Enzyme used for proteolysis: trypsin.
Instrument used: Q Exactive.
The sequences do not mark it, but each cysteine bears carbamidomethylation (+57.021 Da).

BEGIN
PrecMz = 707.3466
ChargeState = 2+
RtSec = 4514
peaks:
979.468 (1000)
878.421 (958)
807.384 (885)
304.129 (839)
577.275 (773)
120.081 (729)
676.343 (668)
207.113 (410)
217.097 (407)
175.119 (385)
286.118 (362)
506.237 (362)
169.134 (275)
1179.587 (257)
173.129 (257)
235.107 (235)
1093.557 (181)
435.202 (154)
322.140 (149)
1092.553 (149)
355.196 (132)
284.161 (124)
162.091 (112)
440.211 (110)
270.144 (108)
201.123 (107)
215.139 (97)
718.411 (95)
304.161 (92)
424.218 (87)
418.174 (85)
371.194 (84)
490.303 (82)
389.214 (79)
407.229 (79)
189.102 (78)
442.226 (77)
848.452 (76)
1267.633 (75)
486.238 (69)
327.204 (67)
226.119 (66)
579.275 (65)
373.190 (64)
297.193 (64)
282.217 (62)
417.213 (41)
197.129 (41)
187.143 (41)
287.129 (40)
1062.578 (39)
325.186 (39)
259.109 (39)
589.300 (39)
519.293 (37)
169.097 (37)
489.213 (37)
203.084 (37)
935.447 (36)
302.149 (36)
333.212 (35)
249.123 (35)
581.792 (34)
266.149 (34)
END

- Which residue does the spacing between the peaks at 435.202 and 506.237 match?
  The gap is 71.035, which matches alanine (A), residue mass 71.037.

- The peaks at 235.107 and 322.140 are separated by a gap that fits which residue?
  Subtraction gives 87.033, which matches the residue mass of serine (S) (87.032).

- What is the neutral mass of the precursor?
  Subtract 1.00728 from the m/z and multiply the result by 2: 1412.679 Da.

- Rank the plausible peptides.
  {"FSSLTAMVAAMER": "confident"}

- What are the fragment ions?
  F immonium	120.081
int SL-CO	173.129
y1	175.119
int LT-CO	187.143
int LT-H2O	197.129
int SL	201.123
int AM	203.084
a2	207.113
int LT	215.139
b2-H2O	217.097
b2	235.107
int AMV	302.149
b3-H2O	304.129
y2	304.161
b3	322.140
int AMVA	373.190
b4-H2O	417.213
y3-NH3	418.174
y3	435.202
y4-NH3	489.213
y4	506.237
y5	577.275
b6-H2O	589.300
y6	676.343
y7	807.384
y8	878.421
y10	1092.553
y10 iso1	1093.557
y11	1179.587

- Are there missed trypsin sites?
  No missed cleavages.

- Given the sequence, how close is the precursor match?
  Calc. m/z 707.3469, error -0.4 ppm.

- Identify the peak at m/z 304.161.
  The signal at m/z 304.161 corresponds to y2, namely the last 2 residues (ER), charge 1+.